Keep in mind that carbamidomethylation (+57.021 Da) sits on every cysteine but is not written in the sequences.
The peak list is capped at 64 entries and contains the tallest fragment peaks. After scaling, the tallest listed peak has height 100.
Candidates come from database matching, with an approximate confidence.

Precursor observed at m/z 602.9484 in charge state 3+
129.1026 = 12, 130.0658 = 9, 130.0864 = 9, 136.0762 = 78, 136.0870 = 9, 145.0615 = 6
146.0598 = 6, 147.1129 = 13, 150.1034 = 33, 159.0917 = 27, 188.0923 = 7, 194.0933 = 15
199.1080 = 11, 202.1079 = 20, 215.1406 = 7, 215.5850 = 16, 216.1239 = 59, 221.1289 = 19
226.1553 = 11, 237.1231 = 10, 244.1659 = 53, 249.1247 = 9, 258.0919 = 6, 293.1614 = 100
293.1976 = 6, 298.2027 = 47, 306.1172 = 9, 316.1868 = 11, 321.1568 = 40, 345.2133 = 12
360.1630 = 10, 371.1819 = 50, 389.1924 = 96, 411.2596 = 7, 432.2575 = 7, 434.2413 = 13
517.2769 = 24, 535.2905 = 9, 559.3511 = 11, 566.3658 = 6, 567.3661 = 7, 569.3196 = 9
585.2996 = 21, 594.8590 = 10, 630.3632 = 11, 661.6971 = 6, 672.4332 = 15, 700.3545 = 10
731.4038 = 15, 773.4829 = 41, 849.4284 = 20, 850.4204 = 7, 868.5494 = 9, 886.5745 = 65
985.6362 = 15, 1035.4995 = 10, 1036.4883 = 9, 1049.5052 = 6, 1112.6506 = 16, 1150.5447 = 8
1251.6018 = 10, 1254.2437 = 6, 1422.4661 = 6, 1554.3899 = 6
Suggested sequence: SGYTFTTYWMHWVK
Assignment confidence: 90%
Elemental formula: C88H115N19O21S; Calculated mass: 1805.8236 Da; Intensity explained: 16%; Cleavages seen: 8 of 13; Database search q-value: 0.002; Source protein: ScFv 6H8 protein (scFv 6H8, Q7TQM2); Position in protein: 25-38; Measured neutral mass: 1805.823 Da; Cleavage: one end was not made by the enzyme; Order not fixed by the main ion series: S1-G2, Y3-F5, Y8-W9, W12-V13
Fragment annotation: y1-H2O = 129.1026, y1-NH3 = 130.0864, immonium Y = 136.0762, b2 = 145.0615, y1 = 147.1129, immonium W = 159.0917, y3 = 432.2575, y4 = 569.3196, y5 = 700.3545, y7 = 1049.5052, y8 = 1150.5447, y9 = 1251.6018

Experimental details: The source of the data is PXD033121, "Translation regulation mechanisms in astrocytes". The sample was obtained from Mus musculus. Astrocyte polyribosome-associated proteins were identified by translating ribosome affinity purification (anti-GFP pull-down) from brains of BacTRAP mice expressing eGFP-tagged ribosomal protein L10a in astrocytes (Aldh1l1 promoter). Wild-type mouse brains processed the same way serve as negative controls; five biological replicates per genotype. Cleaved with trypsin. Acquired on Q Exactive HF with HCD.